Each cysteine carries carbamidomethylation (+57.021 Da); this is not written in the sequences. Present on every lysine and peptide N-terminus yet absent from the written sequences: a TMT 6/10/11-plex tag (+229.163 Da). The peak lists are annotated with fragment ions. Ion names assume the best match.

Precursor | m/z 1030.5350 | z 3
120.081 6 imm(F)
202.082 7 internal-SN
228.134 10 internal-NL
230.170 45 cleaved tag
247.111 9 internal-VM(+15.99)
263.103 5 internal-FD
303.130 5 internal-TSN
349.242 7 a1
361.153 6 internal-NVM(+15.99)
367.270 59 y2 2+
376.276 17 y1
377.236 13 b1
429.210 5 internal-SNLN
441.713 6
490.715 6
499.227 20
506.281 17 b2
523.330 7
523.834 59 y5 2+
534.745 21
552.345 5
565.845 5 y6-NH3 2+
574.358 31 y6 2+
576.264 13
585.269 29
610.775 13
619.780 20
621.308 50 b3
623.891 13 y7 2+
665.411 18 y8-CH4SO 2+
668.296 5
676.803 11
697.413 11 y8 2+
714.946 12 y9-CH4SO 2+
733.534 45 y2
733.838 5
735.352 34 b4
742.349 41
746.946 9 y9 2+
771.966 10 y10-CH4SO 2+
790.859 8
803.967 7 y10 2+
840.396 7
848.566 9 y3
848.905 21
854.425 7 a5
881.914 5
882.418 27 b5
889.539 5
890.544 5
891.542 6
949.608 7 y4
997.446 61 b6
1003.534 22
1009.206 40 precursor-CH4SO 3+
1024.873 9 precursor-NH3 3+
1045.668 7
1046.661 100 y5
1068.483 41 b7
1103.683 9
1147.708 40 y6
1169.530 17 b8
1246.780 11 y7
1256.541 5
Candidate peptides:
#1 FEDNFDATSNLNVM(+15.99)VTPTDKK (prob. 99%)
Modified residues: oxidation on M14
Molecular formula: C127[13C]12H220N29[15N]3O44S
Calculated mass: 3088.5996 Da
Precursor error: -5.3 ppm
Intensity explained: 75%
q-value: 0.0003
From protein: Oxygen-evolving enhancer protein 2-1, chloroplastic (PSBP1, Q42029)
Residues: 126-146
Protein's organism: Arabidopsis thaliana
Order not shown by the fragments: S9-L11

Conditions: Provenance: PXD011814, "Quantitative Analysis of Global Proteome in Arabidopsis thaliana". Material from Arabidopsis thaliana was analysed. Sample conditions: material: seedling. Enzymatic digestion was performed using trypsin. Spectra were recorded on Q Exactive using HCD fragmentation.